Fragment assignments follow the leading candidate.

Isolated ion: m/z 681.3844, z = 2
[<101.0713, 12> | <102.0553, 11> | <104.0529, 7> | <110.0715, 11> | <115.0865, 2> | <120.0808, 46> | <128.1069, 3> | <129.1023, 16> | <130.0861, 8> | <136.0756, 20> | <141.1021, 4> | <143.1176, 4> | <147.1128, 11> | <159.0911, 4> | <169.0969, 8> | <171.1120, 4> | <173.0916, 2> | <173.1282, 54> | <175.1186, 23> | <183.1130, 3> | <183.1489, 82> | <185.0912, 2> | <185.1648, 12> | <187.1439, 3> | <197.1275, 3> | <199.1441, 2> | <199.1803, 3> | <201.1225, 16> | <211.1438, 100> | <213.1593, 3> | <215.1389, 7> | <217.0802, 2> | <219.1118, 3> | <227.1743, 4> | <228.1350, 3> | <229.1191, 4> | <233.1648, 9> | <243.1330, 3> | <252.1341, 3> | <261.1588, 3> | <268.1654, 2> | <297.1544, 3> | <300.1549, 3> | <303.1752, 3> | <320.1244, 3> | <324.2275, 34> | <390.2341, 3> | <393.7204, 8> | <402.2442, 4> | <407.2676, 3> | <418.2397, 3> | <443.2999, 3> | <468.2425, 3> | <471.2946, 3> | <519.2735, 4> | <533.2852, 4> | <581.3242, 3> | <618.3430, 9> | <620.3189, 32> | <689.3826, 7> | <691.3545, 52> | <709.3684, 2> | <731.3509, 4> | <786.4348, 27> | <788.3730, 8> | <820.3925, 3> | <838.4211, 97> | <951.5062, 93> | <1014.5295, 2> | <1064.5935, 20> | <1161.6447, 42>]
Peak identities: 101.0713 [imm(Q)], 104.0529 [imm(M)], 120.0808 [imm(F)], 173.1282 [a2], 175.1186 [y1], 183.1130 [b2-H2O], 183.1489 [int. PL-CO], 197.1275 [int. VP], 199.1803 [int. LL-CO], 201.1225 [b2], 211.1438 [int. PL], 219.1118 [int. FA], 227.1743 [int. LL], 228.1350 [int. VQ], 233.1648 [int. LF-CO], 261.1588 [int. LF], 303.1752 [y2], 324.2275 [int. PLL], 402.2442 [y3], 471.2946 [int. PLLF], 533.2852 [y4], 581.3242 [y10(2+)], 620.3189 [y5], 691.3545 [y6], 838.4211 [y7], 951.5062 [y8], 1064.5935 [y9], 1161.6447 [y10]
Sequences that fit:
  TVPLLFASMVQR, 0.99
Mods: none | Chemical formula: C62H104N16O16S | Mass error: +0.4 ppm | Intensity explained: 75% | Cleavages seen: 10 of 11 | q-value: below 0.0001 | Protein's organism: Mus musculus | Observed mass: 1360.754 Da | Order not fixed by the main ion series: T1-V2

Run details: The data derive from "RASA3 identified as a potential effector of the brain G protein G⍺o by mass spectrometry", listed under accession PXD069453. Derived from Mus musculus. The study asks whether activated Gαo directly binds effector proteins in the brain. Gαo complexes were immunopurified from mouse brain lysates pretreated with GDP or GTPγS, with control IgG immunoprecipitations as negative controls, in triplicate, and analysed by LC-MS/MS to find proteins enriched with active Gαo. The sample: material: whole brain lysate immunoprecipitate; treatment: anti-Gαo IP, GTPγS; dose: 100 µM nucleotide; extract: gel plug in-gel tryptic digest. Protein cleavage by trypsin. The spectra were recorded on Q Exactive Plus.